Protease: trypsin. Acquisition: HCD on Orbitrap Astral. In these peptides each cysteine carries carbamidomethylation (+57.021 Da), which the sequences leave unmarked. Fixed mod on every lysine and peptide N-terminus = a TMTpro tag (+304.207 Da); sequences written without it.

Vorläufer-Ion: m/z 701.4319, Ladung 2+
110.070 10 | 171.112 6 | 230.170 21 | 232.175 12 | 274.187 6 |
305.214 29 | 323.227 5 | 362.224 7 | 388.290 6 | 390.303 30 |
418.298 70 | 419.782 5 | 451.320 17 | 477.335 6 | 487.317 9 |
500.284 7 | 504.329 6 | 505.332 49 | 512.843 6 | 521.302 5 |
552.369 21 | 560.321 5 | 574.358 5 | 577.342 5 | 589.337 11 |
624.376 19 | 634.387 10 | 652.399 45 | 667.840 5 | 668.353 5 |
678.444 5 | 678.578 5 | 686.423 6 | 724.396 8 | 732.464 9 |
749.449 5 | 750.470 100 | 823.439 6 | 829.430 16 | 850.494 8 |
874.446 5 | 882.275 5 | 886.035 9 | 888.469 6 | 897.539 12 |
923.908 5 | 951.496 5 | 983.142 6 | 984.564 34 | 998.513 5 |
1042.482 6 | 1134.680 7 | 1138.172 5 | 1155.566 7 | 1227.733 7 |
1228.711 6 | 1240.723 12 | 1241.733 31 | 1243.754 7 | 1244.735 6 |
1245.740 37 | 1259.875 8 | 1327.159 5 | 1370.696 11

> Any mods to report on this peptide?
No reportable modification.

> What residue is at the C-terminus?
Lysine, symbol K.

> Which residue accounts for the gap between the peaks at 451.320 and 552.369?
Between the peaks lies a gap of 101.049, matching threonine (T), for which the residue mass is 101.048.

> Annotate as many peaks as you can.
| m/z | ion |
|---|---|
| 305.214 | tag ion |
| 390.303 | a1 |
| 418.298 | b1 |
| 451.320 | y1 |
| 477.335 | a2 |
| 487.317 | b2-H2O |
| 505.332 | b2 |
| 552.369 | y2 |
| 634.387 | b3-H2O |
| 652.399 | b3 |
| 732.464 | y4-H2O |
| 749.449 | b4 |
| 750.470 | y4 |
| 850.494 | b5 |
| 897.539 | y5 |
| 984.564 | y6 |

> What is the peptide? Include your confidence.
1) LSFPTTK | 0.99

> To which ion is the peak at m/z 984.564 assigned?
It is y6 at m/z 984.564: the last 6 residues (SFPTTK), charge 1+.

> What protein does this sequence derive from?
Hemoglobin subunit alpha (HBA1, P69905), residues 35 to 41 (not unique: other genes encoding it, 1).

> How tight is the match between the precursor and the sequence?
Computed m/z 701.4335, giving -2.3 ppm error.